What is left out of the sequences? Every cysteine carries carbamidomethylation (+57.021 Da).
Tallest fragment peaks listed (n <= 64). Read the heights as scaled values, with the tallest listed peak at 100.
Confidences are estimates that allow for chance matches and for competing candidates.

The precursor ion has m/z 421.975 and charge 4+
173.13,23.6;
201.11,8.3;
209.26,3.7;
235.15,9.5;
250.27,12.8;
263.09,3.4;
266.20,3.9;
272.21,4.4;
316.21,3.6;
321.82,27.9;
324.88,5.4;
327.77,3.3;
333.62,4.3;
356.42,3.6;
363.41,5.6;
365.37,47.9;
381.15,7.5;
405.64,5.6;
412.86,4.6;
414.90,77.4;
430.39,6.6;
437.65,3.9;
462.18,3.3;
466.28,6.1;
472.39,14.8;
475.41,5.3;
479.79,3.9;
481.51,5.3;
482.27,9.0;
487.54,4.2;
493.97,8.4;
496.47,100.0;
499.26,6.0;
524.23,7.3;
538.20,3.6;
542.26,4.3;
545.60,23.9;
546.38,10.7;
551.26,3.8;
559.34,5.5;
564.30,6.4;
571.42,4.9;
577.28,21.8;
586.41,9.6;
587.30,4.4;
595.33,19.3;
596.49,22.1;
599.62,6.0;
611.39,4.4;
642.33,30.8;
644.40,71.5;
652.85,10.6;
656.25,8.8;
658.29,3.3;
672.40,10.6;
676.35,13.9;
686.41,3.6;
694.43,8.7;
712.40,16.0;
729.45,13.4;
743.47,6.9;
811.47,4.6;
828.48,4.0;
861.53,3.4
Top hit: DGAHLTVYVTEARPR
ID confidence: 99%
Other candidates: none found
PTMs: none | Chemical formula: C73H117N23O23 | Calculated mass: 1683.8693 Da | Share of listed intensity explained: 52% | Bond coverage: 9 of 14 | Order taken from the database: D1-G2, A3-H4, T10-E11, A12-R13, P14-R15
Assigned peaks:
272.21,y2
499.26,y4
250.27,y4^2+
729.45,y6
365.37,y6^2+
828.48,y7
414.90,y7^2+
496.47,y8^2+
596.49,y10^2+
652.85,y11^2+
173.13,b2
381.15,b4
595.33,b6
694.43,b7
482.27,y4-NH3
611.39,y5-NH3
577.28,b6-H2O
676.35,b7-H2O
712.40,y6-NH3 or y12-H2O^2+

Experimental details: The sample: run type: fraction series; organism: Candidatus Nanohaloarchaeum antarcticus with Halorubrum lacusprofundi (enrichment co-culture); material: cells (whole cell protein extract); extract: SDS-PAGE gel slice, in-gel trypsin digest; fraction: gel slice below 52 kDa. The protease used was trypsin. Measured on Orbitrap Fusion Lumos. Fragments were measured at unit resolution, so match them within 0.5 m/z.